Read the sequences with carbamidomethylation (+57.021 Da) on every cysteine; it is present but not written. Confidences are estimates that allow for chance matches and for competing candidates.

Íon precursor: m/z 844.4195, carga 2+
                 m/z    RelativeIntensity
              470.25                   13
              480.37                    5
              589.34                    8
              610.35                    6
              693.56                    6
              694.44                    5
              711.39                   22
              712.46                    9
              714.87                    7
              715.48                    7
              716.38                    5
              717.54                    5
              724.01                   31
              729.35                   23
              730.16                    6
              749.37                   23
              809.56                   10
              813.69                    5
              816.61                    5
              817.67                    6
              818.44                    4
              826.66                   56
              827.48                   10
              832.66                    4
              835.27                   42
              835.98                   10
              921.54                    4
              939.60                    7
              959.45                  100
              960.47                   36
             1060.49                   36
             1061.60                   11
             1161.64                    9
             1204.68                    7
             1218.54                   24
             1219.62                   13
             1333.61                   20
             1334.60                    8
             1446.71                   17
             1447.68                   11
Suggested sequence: LQLDGTTPICEDIGR
Confidence: 0.99
Matched intensity: 77%
Backbone bonds with an ion: 8 of 14
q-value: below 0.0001
Stretches of unproven order: L1-Q2, P8-I9, E11-R15
Peak identities: y5 = 589.34; y6 = 749.37; y8 = 959.45; y8 2+ = 480.37; y9 = 1060.49; y10 = 1161.64; y11 = 1218.54; y12 = 1333.61; y13 = 1446.71; y13 2+ = 724.01; b4 = 470.25; b7 = 729.35; b9 = 939.60; y13-H2O 2+ = 714.87; b6-H2O = 610.35; b7-H2O = 711.39; b9-H2O = 921.54; precursor-H2O 2+ = 835.27; b7-H2O 13C = 712.46; b7 13C = 730.16; y8 13C = 960.47; y9 13C = 1061.60; y11 13C = 1219.62; y12 13C = 1334.60; y13 13C = 1447.68

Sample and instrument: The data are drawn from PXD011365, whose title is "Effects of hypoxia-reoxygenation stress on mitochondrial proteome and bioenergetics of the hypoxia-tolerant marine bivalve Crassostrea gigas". This one is from Magallana gigas. The sample: material: gill mitochondria; extract: phosphoprotein-enriched mitochondrial proteins. Proteolysis: trypsin. Fragment m/z values are accurate only to about 0.5.